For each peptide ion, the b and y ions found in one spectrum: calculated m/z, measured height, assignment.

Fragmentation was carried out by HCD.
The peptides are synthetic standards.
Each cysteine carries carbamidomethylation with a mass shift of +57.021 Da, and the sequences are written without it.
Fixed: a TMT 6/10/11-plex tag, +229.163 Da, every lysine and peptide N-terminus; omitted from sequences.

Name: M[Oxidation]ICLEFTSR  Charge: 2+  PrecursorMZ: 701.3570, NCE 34
peak 1025.508 / 38 = y8
peak 912.424 / 25 = y7
peak 892.447 / 25 = b5
peak 763.404 / 8 = b4
peak 752.394 / 12 = y6
peak 650.320 / 17 = b3
peak 639.310 / 12 = y5
peak 510.267 / 88 = y4
peak 490.290 / 12 = b2
peak 377.206 / 33 = b1
peak 363.199 / 12 = y3
peak 262.151 / 17 = y2
peak 175.119 / 100 = y1

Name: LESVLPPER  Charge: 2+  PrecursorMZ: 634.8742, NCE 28
peak 1094.630 / 21 = b8
peak 926.494 / 26 = y8
peak 868.534 / 4 = b6
peak 797.452 / 24 = y7
peak 771.481 / 100 = b5
peak 710.420 / 7 = y6
peak 658.397 / 39 = b4
peak 611.351 / 13 = y5
peak 559.329 / 12 = b3
peak 498.267 / 43 = y4
peak 472.297 / 31 = b2
peak 343.254 / 24 = b1
peak 175.119 / 62 = y1

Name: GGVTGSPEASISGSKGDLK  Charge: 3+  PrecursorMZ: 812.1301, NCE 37
peak 1747.000 / 4 = y13
peak 1520.905 / 2 = y11
peak 1449.868 / 5 = y10
peak 1416.717 / 3 = b14
peak 1362.836 / 4 = y9
peak 1329.685 / 2 = b13
peak 1272.663 / 3 = b12
peak 1249.752 / 19 = y8
peak 1185.631 / 5 = b11
peak 1162.720 / 10 = y7
peak 1105.698 / 4 = y6
peak 1072.547 / 21 = b10
peak 1030.057 / 2 = b18(2+)
peak 1018.666 / 4 = y5
peak 996.554 / 4 = y16(2+)
peak 985.515 / 19 = b9
peak 973.515 / 16 = b17(2+)
peak 946.030 / 4 = y15(2+)
peak 917.520 / 3 = y14(2+)
peak 916.002 / 2 = b16(2+)
peak 914.478 / 32 = b8
peak 887.491 / 7 = b15(2+)
peak 874.004 / 13 = y13(2+)
peak 785.435 / 2 = b7
peak 760.956 / 7 = y11(2+)
peak 725.438 / 5 = y10(2+)
peak 688.383 / 100 = b6
peak 681.922 / 4 = y9(2+)
peak 661.408 / 37 = y4
peak 625.379 / 13 = y8(2+)
peak 604.387 / 9 = y3
peak 601.351 / 50 = b5
peak 581.863 / 8 = y7(2+)
peak 553.353 / 4 = y6(2+)
peak 544.329 / 36 = b4
peak 509.837 / 6 = y5(2+)
peak 489.360 / 95 = y2
peak 443.282 / 59 = b3
peak 376.276 / 45 = y1
peak 344.213 / 53 = b2
peak 287.192 / 19 = b1

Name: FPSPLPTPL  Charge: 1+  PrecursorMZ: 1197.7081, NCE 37
peak 969.561 / 3 = b7
peak 821.477 / 2 = y8
peak 771.460 / 25 = b5
peak 658.376 / 3 = b4
peak 637.392 / 4 = y6
peak 561.323 / 45 = b3
peak 540.339 / 2 = y5
peak 474.291 / 12 = b2
peak 427.255 / 14 = y4
peak 377.239 / 100 = b1
peak 330.202 / 6 = y3
peak 229.155 / 83 = y2

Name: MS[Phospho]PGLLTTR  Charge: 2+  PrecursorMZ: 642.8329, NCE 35
peak 908.451 / 4 = b6
peak 795.367 / 9 = b5
peak 757.457 / 100 = y7
peak 682.283 / 5 = b4
peak 660.404 / 3 = y6
peak 528.209 / 21 = b2
peak 490.298 / 8 = y4
peak 379.232 / 1 = y7(2+)
peak 377.214 / 8 = y3
peak 361.211 / 23 = b1
peak 276.167 / 8 = y2
peak 175.119 / 29 = y1

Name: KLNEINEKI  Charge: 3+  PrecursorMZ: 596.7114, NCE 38
peak 1299.767 / 4 = b7
peak 1201.699 / 7 = y8
peak 1170.725 / 6 = b6
peak 1088.615 / 8 = y7
peak 1056.682 / 6 = b5
peak 974.572 / 8 = y6
peak 943.598 / 8 = b4
peak 845.529 / 21 = y5
peak 814.555 / 4 = b3
peak 732.445 / 49 = y4
peak 650.387 / 27 = b7(2+)
peak 618.402 / 17 = y3
peak 587.428 / 6 = b1
peak 585.866 / 28 = b6(2+)
peak 528.845 / 31 = b5(2+)
peak 489.360 / 28 = y2
peak 472.302 / 100 = b4(2+)
peak 407.781 / 31 = b3(2+)
peak 350.760 / 13 = b2(2+)
peak 294.218 / 15 = b1(2+)
peak 132.102 / 1 = y1

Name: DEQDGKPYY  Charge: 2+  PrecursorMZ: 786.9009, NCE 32
peak 1228.605 / 9 = y8
peak 1131.605 / 13 = b6
peak 1099.562 / 9 = y7
peak 971.504 / 11 = y6
peak 856.477 / 62 = y5
peak 799.455 / 5 = y4
peak 774.347 / 16 = b5
peak 717.325 / 100 = b4
peak 696.364 / 26 = b8(2+)
peak 614.832 / 7 = b7(2+)
peak 602.298 / 12 = b3
peak 566.306 / 55 = b6(2+)
peak 474.240 / 22 = b2
peak 442.197 / 10 = y3
peak 345.197 / 25 = b1
peak 345.145 / 5 = y2

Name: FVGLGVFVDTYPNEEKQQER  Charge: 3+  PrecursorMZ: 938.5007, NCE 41
peak 1650.828 / 3 = y11
peak 1549.781 / 3 = y10
peak 1386.718 / 23 = y9
peak 1289.665 / 4 = y8
peak 1264.714 / 2 = b10
peak 1175.622 / 3 = y7
peak 1163.666 / 10 = b9
peak 1048.639 / 4 = b8
peak 1046.579 / 4 = y6
peak 949.571 / 21 = b7
peak 917.537 / 8 = y5
peak 825.918 / 7 = y11(2+)
peak 802.502 / 65 = b6
peak 775.394 / 5 = y10(2+)
peak 703.434 / 100 = b5
peak 693.862 / 28 = y9(2+)
peak 646.413 / 32 = b4
peak 588.315 / 3 = y7(2+)
peak 560.279 / 7 = y4
peak 533.328 / 52 = b3
peak 523.793 / 7 = y6(2+)
peak 476.307 / 34 = b2
peak 459.272 / 8 = y5(2+)
peak 432.220 / 6 = y3
peak 377.239 / 74 = b1
peak 304.162 / 12 = y2
peak 175.119 / 27 = y1

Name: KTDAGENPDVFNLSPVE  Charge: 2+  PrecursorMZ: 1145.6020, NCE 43
peak 1386.727 / 7 = b9
peak 1230.600 / 2 = y11
peak 1174.647 / 16 = b7
peak 1060.604 / 10 = b6
peak 931.561 / 6 = b5
peak 874.540 / 5 = b4
peak 873.957 / 1 = b12(2+)
peak 803.503 / 27 = b3
peak 743.401 / 7 = b10(2+)
peak 693.867 / 100 = b9(2+)
peak 688.476 / 4 = b2
peak 636.353 / 10 = b8(2+)
peak 587.428 / 16 = b1
peak 431.214 / 5 = y4
peak 344.182 / 14 = y3
peak 247.129 / 11 = y2
peak 148.060 / 4 = y1

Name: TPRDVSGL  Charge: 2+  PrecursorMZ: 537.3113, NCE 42
peak 885.499 / 1 = b6
peak 743.405 / 28 = y7
peak 699.399 / 3 = b4
peak 646.352 / 2 = y6
peak 584.372 / 1 = b3
peak 471.764 / 15 = b7(2+)
peak 443.253 / 9 = b6(2+)
peak 399.737 / 4 = b5(2+)
peak 350.203 / 100 = b4(2+)
peak 331.218 / 59 = b1
peak 276.155 / 12 = y3
peak 189.123 / 40 = y2
peak 132.102 / 34 = y1

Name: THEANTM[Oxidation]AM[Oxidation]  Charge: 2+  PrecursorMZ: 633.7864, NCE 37
peak 1030.483 / 12 = b7
peak 883.447 / 44 = b6
peak 782.399 / 100 = b5
peak 668.357 / 68 = b4
peak 597.319 / 79 = b3
peak 551.263 / 9 = b8(2+)
peak 515.745 / 23 = b7(2+)
peak 485.173 / 5 = y4
peak 468.277 / 46 = b2
peak 442.227 / 65 = b6(2+)
peak 391.703 / 82 = b5(2+)
peak 384.126 / 12 = y3
peak 334.682 / 46 = b4(2+)
peak 331.218 / 21 = b1
peak 237.090 / 82 = y2
peak 166.053 / 84 = y1

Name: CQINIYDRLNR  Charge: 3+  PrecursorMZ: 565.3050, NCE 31
peak 1136.561 / 32 = b7
peak 1063.564 / 3 = y8
peak 1021.534 / 3 = b6
peak 858.471 / 15 = b5
peak 836.437 / 4 = y6
peak 760.398 / 45 = b10(2+)
peak 745.386 / 43 = b4
peak 703.377 / 5 = b9(2+)
peak 652.857 / 7 = y10(2+)
peak 646.835 / 10 = b8(2+)
peak 631.344 / 24 = b3
peak 588.828 / 3 = y9(2+)
peak 558.347 / 7 = y4
peak 532.286 / 7 = y8(2+)
peak 518.259 / 36 = b2
peak 418.722 / 3 = y6(2+)
peak 402.246 / 11 = y3
peak 390.201 / 9 = b1
peak 337.191 / 3 = y5(2+)
peak 289.162 / 5 = y2
peak 279.677 / 100 = y4(2+)
peak 175.119 / 40 = y1